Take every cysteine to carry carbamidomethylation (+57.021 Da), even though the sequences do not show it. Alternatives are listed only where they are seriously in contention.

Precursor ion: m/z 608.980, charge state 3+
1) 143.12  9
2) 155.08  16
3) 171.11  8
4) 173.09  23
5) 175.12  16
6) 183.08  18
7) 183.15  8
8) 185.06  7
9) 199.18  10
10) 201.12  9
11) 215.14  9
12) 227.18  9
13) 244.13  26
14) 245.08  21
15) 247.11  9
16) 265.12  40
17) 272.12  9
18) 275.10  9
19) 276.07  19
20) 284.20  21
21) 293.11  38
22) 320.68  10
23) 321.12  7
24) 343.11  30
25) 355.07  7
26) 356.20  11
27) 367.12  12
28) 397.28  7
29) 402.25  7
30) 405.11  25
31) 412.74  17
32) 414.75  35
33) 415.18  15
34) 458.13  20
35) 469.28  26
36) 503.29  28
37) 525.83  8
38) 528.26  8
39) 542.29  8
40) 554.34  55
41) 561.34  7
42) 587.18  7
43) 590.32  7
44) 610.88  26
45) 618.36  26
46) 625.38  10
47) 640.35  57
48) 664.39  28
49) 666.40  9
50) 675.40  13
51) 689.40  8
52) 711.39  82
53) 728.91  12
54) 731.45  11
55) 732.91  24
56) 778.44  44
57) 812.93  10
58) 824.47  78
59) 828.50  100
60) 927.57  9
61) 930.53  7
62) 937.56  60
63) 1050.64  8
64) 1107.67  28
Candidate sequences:
1) EACDELGIILAHTNLR 99%
Theoretical neutral mass: 1823.9200 Da
Matched intensity: 61%
Cleavages seen: 13 of 15
Protein: Bifunctional purine biosynthesis protein ATIC (ATIC, P31939)
Protein positions: 573-588
Residues the ladder does not order: E1-A2, N14-L15
What each peak is: 143.12 [internal-LG-28] | 171.11 [internal-LG] | 173.09 [a2] | 175.12 [y1] | 183.08 [b2-18] | 199.18 [internal-II-28] | 227.18 [internal-II] | 245.08 [internal-DE] | 276.07 [internal-CD] | 284.20 [internal-LGI] | 320.68 [y5(2+)] | 343.11 [b3-18] | 356.20 [y6(2+)] | 397.28 [internal-LGII] | 402.25 [y3] | 405.11 [internal-CDE] | 412.74 [y7(2+)] | 415.18 [internal-DELG] | 458.13 [b4-18] | 469.28 [y8(2+)] | 503.29 [y4] | 525.83 [y9(2+)] | 542.29 [y14(3+)] | 554.34 [y10(2+)] | 587.18 [b5-18] | 610.88 [y11(2+)] | 640.35 [y5] | 666.40 [y12-18(2+)] | 675.40 [y12(2+)] | 711.39 [y6] | 732.91 [y13(2+)] | 812.93 [y14(2+)] | 824.47 [y7] | 937.56 [y8] | 1050.64 [y9] | 1107.67 [y10]

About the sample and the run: The sample was taken from Homo sapiens. Sample conditions: strain: NB4; material: cells; medium: RPMI-1640; method: label-free nanoLC-MS/MS, Q Exactive, Top10 HCD. For these spectra the fragmentation method was HCD.